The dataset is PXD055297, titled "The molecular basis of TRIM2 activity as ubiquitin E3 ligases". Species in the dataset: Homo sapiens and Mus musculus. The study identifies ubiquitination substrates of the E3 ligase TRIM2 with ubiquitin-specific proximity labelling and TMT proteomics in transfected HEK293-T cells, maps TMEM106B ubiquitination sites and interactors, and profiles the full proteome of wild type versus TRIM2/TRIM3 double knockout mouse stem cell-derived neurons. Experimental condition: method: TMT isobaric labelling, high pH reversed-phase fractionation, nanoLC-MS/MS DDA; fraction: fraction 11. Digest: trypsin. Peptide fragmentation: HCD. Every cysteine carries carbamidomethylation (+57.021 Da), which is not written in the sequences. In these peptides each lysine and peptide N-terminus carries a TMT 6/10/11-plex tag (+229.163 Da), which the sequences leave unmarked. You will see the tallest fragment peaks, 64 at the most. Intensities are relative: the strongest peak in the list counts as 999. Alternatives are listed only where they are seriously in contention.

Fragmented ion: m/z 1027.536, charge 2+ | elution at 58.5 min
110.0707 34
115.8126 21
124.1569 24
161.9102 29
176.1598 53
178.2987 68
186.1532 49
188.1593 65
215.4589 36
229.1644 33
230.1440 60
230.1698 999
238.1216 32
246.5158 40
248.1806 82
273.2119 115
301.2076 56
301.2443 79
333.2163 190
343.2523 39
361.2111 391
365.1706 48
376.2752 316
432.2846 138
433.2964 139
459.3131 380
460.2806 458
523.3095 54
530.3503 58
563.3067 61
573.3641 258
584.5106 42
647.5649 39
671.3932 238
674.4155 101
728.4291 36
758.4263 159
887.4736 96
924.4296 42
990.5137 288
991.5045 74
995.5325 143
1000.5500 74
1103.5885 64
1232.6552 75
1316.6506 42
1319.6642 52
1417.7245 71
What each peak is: 376.2752 (y1), 523.3095 (y2), 361.2111 (b1), 460.2806 (b2), 573.3641 (b3), 674.4155 (b4), 990.5137 (b7), 1103.5885 (b8), 1232.6552 (b9), 1319.6642 (b10), 459.3131 (y2-CH4SO), 671.3932 (y4-CH4SO), 758.4263 (y5-CH4SO), 887.4736 (y6-CH4SO), 1000.5500 (y7-CH4SO), 1316.6506 (y10-CH4SO), 333.2163 (a1), 432.2846 (a2), 995.5325 (p-CH4SO++), 230.1698 (tag ion)
Candidate: MVITSNDIESPDM(ox)K
How sure: high
Also possible: nothing close
Elemental formula: C81[13C]8H150N18[15N]2O30S2; Monoisotopic mass: 2053.0477 Da; Intensity explained: 75%; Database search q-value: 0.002; Observed mass: 2053.057 Da; Cleavage: one end was not made by the enzyme; Order not fixed by the main ion series: S5-D7, P11-D12